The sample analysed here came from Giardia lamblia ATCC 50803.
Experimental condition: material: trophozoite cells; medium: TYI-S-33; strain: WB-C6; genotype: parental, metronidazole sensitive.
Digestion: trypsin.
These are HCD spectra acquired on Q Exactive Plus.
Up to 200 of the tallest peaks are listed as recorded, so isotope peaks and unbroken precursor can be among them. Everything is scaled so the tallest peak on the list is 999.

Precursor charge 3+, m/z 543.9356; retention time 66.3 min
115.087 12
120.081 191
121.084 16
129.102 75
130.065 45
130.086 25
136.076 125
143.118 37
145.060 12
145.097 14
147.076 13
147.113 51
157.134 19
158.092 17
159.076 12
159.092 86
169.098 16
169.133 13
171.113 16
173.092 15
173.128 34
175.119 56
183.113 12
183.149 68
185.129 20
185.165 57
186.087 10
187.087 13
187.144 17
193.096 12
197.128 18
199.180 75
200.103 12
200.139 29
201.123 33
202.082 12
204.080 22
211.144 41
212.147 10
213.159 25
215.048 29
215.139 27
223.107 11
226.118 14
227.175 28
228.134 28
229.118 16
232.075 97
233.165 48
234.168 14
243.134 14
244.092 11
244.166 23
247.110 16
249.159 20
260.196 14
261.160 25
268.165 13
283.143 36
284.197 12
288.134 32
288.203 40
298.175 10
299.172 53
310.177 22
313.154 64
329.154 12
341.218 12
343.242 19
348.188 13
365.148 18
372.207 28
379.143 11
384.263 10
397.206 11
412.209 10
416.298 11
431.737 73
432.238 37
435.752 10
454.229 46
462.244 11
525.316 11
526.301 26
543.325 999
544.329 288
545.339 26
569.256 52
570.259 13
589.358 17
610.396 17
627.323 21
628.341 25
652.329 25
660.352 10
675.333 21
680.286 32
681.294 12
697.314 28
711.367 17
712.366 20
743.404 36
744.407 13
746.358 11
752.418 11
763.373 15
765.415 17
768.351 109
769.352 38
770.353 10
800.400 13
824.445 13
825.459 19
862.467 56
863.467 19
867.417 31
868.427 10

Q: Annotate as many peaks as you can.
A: 147.113 [y1] | 310.177 [y2] | 397.206 [y3] | 454.229 [y4] | 569.256 [y5] | 697.314 [y6] | 768.351 [y7] | 867.417 [y8] | 213.159 [b2] | 763.373 [b6] | 129.102 [y1-H2O] | 130.086 [y1-NH3] | 147.076 [y2-NH3^2+] | 680.286 [y6-NH3] | 185.165 [a2] | 299.172 [int. VAQ] | 136.076 [Imm-Y] | 159.092 [Imm-W] | 570.259 [y5 M+1] | 681.294 [y6-NH3 M+1] | 769.352 [y7 M+1] | 770.353 [y7 M+2] | 868.427 [y8 M+1]

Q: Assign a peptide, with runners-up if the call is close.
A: VLNSYWVAQDGSYK, firm

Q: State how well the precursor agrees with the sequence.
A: The mass error is +0.9 ppm, as the calculated m/z is 543.9351.

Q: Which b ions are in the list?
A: b2 and b6.

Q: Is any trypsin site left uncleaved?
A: Missed cleavages: none.